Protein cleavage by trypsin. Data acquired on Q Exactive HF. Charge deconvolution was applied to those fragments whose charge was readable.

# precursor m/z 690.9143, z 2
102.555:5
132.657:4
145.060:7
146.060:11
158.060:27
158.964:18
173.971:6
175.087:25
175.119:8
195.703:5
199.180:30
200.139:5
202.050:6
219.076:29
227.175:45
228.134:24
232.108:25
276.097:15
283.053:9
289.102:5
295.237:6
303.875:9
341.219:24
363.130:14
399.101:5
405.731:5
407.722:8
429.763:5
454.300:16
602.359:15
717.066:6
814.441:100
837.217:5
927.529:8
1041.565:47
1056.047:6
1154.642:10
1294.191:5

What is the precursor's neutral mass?
Mass (neutral) 1379.814 Da, computed as (m/z − 1.00728) × 2.

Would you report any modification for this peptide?
No, none.

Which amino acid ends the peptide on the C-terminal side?
R, that is, arginine.

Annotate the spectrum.
175.119 → y1
199.180 → a2
200.139 → internal IN-CO
227.175 → b2
228.134 → internal IN
341.219 → internal LIN
407.722 → y7 2+
454.300 → b4
602.359 → y5
814.441 → y7
927.529 → y8
1041.565 → y9
1154.642 → y10

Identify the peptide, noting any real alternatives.
- LLINLPDSLLNR (99%)